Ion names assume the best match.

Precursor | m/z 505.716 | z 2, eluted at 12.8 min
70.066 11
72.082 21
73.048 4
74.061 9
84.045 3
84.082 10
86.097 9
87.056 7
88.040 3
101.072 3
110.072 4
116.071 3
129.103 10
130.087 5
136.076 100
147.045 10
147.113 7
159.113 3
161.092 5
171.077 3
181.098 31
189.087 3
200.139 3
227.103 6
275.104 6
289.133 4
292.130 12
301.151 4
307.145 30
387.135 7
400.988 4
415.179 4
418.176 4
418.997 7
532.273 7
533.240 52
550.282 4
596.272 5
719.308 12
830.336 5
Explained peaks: imm(P) at 70.066; imm(E-H2O) at 84.045; imm(K-NH3) at 84.082; imm(D) at 88.040; imm(Q) at 101.072; y1-H2O at 129.103; y1-NH3 at 130.087; imm(Y) at 136.076; y1 at 147.113; int. PE at 227.103; b2-NH3 at 275.104; y2-H2O at 289.133; b2 at 292.130; y2 at 307.145; int. PEC[Carbamidomethyl] at 387.135; y7-H2O++ at 415.179; y3-H2O at 418.176; y4 at 533.240; y6 at 719.308; y7-NH3 at 830.336
Candidate sequences:
1. YQADPEC[Carbamidomethyl]K [99%]
Chemical formula: C42H63N11O16S
Monoisotopic mass: 1009.4175 Da
Explained intensity: 67%
Bond coverage: 4 of 7
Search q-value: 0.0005
Protein match: Large ribosomal subunit protein uL30m (FUG_LOCUS356002, A0A2H3FLR4)
Position in protein: 245-252
Precursor neutral mass: 1009.417 Da

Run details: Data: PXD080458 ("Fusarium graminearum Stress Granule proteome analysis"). Sample: Fusarium graminearum. Sample details: extract: stress granule-enriched fraction. Protein cleavage by trypsin. Measured on Q Exactive.